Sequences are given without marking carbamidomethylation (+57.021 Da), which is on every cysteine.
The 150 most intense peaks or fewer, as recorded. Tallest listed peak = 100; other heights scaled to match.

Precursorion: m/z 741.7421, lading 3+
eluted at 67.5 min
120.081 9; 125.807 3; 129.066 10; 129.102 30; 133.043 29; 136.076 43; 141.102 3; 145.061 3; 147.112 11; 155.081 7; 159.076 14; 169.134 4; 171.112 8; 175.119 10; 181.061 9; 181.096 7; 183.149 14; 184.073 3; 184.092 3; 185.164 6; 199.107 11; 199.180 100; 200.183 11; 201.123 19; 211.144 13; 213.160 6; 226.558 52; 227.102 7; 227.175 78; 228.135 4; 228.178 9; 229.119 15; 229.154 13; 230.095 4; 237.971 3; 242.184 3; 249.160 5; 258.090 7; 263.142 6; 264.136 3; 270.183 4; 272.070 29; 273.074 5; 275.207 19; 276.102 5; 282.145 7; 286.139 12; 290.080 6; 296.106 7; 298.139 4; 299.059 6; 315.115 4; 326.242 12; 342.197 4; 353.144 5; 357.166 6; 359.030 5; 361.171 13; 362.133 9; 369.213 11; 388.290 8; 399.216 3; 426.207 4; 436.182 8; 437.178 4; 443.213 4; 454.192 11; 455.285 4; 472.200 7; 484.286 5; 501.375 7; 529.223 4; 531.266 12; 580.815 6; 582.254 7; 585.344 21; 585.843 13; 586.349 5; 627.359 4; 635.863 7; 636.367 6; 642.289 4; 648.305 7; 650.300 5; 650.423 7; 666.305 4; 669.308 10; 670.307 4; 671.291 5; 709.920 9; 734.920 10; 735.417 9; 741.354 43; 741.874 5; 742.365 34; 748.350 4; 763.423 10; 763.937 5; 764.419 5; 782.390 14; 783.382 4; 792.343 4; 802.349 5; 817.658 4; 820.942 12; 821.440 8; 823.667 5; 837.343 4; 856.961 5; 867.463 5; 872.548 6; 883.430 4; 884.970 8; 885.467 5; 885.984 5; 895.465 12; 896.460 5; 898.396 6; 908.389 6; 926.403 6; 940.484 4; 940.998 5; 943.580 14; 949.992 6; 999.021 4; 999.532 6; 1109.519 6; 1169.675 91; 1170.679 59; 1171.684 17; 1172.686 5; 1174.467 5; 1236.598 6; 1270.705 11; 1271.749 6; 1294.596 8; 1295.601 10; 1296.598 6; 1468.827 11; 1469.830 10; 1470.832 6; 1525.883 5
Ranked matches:
1. IIVEGAN(deam)GPTTPEAEEILIKK, 98%
PTMs: deamidation on N7 | Calculated mass: 2222.2046 Da | Precursor mass error: -0.0 ppm | Protein match: Glutamate dehydrogenase (Ferpe_1357, H9UD41) | Order taken from the database: G5-A6, P9-T10, P12-E13, E15-I17
Matched peaks: [(199.180, "a2"), (1169.675, "y10"), (227.175, "b2"), (1170.679, "y10 M+1"), (129.102, "y1-H2O"), (585.344, "y10^2"), (275.207, "y2"), (1171.684, "y10 M+2"), (943.580, "y8"), (585.843, "y10^2 M+1"), (286.139, "internal VEG"), (820.942, "y15^2"), (326.242, "b3"), (147.112, "y1"), (1270.705, "y11"), (1468.827, "y13"), (200.183, "a2 M+1"), (669.308, "internal PEAEEI"), (734.920, "y13^2"), (763.423, "y14^2"), (1469.830, "y13 M+1"), (228.178, "b2 M+1"), (735.417, "y13^2 M+1"), (884.970, "y17^2"), (821.440, "y15^2 M+1"), (388.290, "y3"), (501.375, "y4"), (635.863, "y11^2"), (872.548, "y7"), (1470.832, "y13 M+2"), (636.367, "y11^2 M+1"), (885.467, "y17^2 M+1"), (586.349, "y10^2 M+2"), (1172.686, "y10 M+3"), (670.307, "internal PEAEEI M+1"), (999.021, "y19^2"), (455.285, "b4"), (627.359, "y11-NH3^2"), (940.484, "y18-H2O^2"), (298.139, "internal PEA"), (443.213, "internal AEEI")]

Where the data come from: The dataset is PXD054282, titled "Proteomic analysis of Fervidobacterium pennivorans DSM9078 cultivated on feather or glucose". Source organism: Fervidobacterium pennivorans DSM 9078. The sample was digested using trypsin. Instrument of acquisition: Orbitrap Exploris 480.